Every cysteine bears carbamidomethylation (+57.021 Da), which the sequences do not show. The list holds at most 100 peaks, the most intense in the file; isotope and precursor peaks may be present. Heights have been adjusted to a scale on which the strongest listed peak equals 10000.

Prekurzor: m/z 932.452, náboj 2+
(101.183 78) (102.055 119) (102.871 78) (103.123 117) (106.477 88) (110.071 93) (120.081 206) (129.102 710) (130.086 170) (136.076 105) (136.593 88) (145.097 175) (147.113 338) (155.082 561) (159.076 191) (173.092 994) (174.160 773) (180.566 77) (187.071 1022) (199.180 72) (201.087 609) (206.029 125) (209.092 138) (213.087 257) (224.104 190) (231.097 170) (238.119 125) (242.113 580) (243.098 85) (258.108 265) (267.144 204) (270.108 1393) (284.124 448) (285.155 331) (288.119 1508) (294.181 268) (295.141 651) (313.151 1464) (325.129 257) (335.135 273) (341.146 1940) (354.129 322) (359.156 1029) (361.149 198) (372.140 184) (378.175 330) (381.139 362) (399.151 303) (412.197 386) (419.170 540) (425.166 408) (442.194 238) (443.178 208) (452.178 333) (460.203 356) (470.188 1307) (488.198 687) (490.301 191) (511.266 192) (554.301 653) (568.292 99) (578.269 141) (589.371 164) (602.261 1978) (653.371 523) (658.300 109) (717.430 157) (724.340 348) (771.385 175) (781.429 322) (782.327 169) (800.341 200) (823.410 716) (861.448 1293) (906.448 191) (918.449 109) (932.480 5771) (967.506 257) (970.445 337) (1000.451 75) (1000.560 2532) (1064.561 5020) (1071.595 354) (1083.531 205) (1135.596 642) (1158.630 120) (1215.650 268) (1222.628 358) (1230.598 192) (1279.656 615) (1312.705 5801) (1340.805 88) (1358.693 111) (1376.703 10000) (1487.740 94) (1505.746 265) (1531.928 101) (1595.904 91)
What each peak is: y1 147.113 | y2 294.181 | y4 554.301 | y5 653.371 | y6 781.429 | y7 967.506 | y8 1064.561 | y9 1135.596 | y10 1222.628 | y11 1279.656 | y12 1376.703 | y13 1505.746 | b2 187.071 | b3 288.119 | b4 359.156 | b5 488.198 | b9 800.341 | y1-H2O 129.102 | y1-NH3 130.086 | y4-CH4SO 490.301 | y5-CH4SO 589.371 | y6-CH4SO 717.430 | y8-CH4SO 1000.560 | y9-CH4SO 1071.595 | y10-CH4SO 1158.630 | y11-CH4SO 1215.650 | y12-CH4SO 1312.705 | y12-H2O 1358.693 | y13-H2O 1487.740 | b3-H2O 270.108 | b4-H2O 341.146 | b5-H2O 470.188 | b9-H2O 782.327 | a2 159.076 | a5 460.203 | int. TA-CO 145.097 | int. PG 155.082 | int. TA 173.092 | int. AE 201.087 | int. ET-H2O 213.087 | int. PGS-H2O 224.104 | int. ET 231.097 | int. PGS 242.113 | int. EPG 284.124 | int. PGSA 313.151 | int. PWQ 412.197 | int. PWQV 511.266 | int. PWQVM[+15.9949] 658.300 | int. PWQVM[+15.9949]L 771.385 | imm(E) 102.055 | imm(F) 120.081
Possible peptides: {"GETAEPGSAPWQVM[+15.9949]LFK": "confident, 99%"}
Formula: C84H126N20O26S
Monoisotopic mass: 1862.8873 Da
Matched intensity: 71%
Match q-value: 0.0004
Organism: Xenopus laevis

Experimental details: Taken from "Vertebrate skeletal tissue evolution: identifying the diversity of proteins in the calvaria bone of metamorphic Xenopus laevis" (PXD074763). organism=Xenopus laevis. Digested with trypsin. Note that the instrument was Q Exactive HF-X. Charge deconvolution was applied to those fragments whose charge was readable.